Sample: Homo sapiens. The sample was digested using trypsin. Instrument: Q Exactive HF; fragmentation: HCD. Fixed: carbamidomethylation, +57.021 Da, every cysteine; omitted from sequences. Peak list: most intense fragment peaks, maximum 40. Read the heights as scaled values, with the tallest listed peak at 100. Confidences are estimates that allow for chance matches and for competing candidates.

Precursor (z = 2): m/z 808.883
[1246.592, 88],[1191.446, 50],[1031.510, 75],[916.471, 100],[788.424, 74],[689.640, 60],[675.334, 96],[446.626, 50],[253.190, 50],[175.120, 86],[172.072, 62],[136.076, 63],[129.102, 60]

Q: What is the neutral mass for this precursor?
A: First m/z − 1.00728, then × 2: 1615.751 Da.

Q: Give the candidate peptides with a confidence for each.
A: GNAQNTDGAIWQWR (prob. 0.99)

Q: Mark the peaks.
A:
m/z 172.07: b2
m/z 175.12: y1
m/z 675.33: y4
m/z 788.42: y5
m/z 1031.51: y8
m/z 1246.59: y10

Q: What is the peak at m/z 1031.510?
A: What appears at m/z 1031.510 is y8, namely the last 8 residues (DGAIWQWR), charge 1+.